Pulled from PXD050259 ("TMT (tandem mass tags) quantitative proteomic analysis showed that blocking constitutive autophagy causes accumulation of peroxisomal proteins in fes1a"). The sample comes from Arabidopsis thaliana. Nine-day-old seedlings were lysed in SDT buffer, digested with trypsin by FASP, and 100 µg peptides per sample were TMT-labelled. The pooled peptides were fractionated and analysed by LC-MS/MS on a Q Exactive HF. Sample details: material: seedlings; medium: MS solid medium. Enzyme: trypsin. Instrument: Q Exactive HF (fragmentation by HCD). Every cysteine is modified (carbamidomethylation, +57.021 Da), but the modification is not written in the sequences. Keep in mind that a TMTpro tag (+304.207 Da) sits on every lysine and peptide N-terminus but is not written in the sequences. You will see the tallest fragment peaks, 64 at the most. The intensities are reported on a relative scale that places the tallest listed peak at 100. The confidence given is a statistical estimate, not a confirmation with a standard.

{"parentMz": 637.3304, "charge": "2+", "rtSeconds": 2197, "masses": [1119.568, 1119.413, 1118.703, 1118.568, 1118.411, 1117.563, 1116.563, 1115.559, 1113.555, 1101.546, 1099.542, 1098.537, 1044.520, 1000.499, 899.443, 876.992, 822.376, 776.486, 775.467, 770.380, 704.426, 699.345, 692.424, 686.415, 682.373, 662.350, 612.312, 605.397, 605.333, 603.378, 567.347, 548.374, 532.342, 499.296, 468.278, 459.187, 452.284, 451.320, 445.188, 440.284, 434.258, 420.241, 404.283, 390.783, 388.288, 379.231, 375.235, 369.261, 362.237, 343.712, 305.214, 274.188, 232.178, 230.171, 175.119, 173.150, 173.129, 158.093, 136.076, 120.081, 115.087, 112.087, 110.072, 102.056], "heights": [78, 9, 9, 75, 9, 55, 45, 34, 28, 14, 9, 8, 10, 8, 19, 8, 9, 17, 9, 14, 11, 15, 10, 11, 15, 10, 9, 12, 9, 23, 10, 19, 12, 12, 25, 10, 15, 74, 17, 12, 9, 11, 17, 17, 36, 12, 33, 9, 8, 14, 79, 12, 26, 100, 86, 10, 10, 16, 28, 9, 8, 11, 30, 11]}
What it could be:
- FCSAETVR (99%)
Modifications: only the fixed ones
Molecular formula: C48[13C]7H89N13[15N]2O17S
Monoisotopic mass: 1272.6457 Da
Mass error: +0.4 ppm
Share of listed intensity explained: 24%
Bond coverage: 7 of 7
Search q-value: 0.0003
Observed mass: 1272.646 Da
Assignments:
m/z 102.056: imm. E
m/z 112.087: imm. R-NH3
m/z 120.081: imm. F
m/z 158.093: y1-NH3
m/z 175.119: y1
m/z 274.188: y2
m/z 305.214: cleaved tag
m/z 375.235: y3
m/z 452.284: b1
m/z 612.312: b2
m/z 662.350: y6
m/z 699.345: b3
m/z 770.380: b4
m/z 822.376: y7
m/z 1099.542: b7